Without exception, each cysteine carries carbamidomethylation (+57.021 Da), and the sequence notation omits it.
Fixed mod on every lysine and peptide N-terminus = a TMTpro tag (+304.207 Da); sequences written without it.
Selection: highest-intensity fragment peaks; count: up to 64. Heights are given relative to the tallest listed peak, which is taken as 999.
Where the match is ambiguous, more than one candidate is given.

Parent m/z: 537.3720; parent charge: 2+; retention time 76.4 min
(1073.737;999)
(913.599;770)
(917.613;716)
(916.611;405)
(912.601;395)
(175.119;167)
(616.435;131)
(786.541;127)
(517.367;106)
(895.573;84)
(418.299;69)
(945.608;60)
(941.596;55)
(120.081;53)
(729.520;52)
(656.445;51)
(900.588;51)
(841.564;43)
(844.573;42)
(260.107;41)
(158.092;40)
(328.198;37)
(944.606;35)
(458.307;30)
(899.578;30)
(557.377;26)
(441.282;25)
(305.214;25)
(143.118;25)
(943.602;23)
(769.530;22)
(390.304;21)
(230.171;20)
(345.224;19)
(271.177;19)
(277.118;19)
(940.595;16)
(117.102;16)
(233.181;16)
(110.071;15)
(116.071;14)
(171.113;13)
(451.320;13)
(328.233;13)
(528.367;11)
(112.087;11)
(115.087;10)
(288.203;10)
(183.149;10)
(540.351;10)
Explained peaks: precursor 1073.737, y1 175.119, b3 616.435, b5 786.541, b2 517.367, b1 418.299, b4 729.520, y6 656.445, y1-NH3 158.092, y3-NH3 328.198, y4 458.307, y5 557.377, y4-NH3 441.282, whole tag 305.214, a1 390.304, y3 345.224, y2-NH3 271.177, precursor-H2O²⁺ 528.367, R-NH3 immonium 112.087, y2 288.203, y5-NH3 540.351
Best hit: LVVLGIR [0.90]
Modifications: only the fixed ones | Formula: C44[13C]7H93N11[15N]2O11 | Theoretical neutral mass: 1072.7293 Da | Error: +0.1 ppm | Matched intensity: 40% | Cleavages seen: 6 of 6

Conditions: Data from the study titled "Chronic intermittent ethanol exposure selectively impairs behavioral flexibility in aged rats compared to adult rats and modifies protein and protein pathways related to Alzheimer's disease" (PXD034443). Sample from Rattus norvegicus. Recorded for this sample: material: hippocampus; time: aged (70 weeks old at start); tmt mix: ethanol gavage and water gavage rats; fraction: 1. Digested with trypsin. Run on Q Exactive HF.